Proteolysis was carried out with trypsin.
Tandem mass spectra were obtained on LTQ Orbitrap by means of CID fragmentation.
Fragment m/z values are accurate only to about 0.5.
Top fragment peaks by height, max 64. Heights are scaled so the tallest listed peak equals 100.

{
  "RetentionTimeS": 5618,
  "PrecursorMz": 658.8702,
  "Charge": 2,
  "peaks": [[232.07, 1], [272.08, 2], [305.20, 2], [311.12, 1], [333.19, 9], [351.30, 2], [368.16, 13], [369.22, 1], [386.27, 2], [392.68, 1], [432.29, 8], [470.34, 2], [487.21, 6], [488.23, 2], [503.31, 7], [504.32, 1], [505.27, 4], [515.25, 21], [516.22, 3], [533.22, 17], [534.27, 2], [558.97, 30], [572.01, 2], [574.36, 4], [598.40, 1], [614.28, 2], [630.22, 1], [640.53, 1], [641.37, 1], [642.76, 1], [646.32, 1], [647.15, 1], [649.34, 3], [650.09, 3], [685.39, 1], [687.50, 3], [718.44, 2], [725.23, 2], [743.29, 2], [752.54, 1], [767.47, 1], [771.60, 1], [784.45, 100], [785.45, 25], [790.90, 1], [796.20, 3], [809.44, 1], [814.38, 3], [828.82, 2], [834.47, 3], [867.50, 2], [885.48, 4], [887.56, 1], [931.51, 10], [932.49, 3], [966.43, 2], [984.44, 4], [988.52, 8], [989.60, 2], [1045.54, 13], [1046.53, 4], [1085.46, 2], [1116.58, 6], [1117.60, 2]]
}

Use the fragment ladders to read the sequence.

Neutral precursor mass: 1315.726 Da, from m/z 658.8702 at charge 2+.

y series, read from the C-terminus, starting from water plus a proton (19.018):
y ion 333.19: +314.17 = a gap consistent with K/Q + W
y ion 432.29: +99.10 = V
y ion 503.31: +71.02 = A
y ion 574.36: +71.05 = A
y ion 687.50: +113.14 = L/I
y ion 784.45: +96.95 = P
y ion 931.51: +147.06 = F
y ion 988.52: +57.01 = G
y ion 1045.54: +57.02 = G
y ion 1116.58: +71.04 = A
From the last y ion to the whole peptide (MH+): 200.15 = a gap consistent with A + E, or C + P, or L/I + S, or T + V

b ions in order from the N-terminus, measured from a proton (1.007):
b ion 533.22: +532.21 = a stretch of undetermined residues
b ion 814.38: +281.16 = a stretch of undetermined residues
b ion 885.48: +71.10 = A
b ion 984.44: +98.96 = V
Gap from the last b ion to MH+ - H2O: 314.28 = a gap consistent with K/Q + W

Putting the steps together: [gap 200.15]AGGFPLAAV[gap 314.17]. This is not a full sequence. Read L as L or I.

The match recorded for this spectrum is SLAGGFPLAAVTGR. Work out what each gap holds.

200.15 Da is SL, whose residues add up to 200.116.
314.17 Da is TGR, whose residues add up to 314.170.
The peptide's calculated mass is 1315.725 Da.

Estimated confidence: 99%
Assignments: 784.45 is y8, 558.97 is y12++, 785.45 is y8 13C, 515.25 is b6-H2O, 533.22 is b6, 368.16 is b5-H2O, 1045.54 is y11, 931.51 is y9, 333.19 is y3, 988.52 is y10, 432.29 is y4, 503.31 is y5, 1116.58 is y12, 885.48 is b10, 574.36 is y6, 505.27 is a6, 984.44 is b11, 1046.53 is y11 13C, 687.50 is y7, 814.38 is b9, 932.49 is y9 13C, 989.60 is y10 13C, 534.27 is b6 13C, 867.50 is b10-H2O, 1117.60 is y12 13C, 504.32 is y5 13C, 369.22 is b5-H2O 13C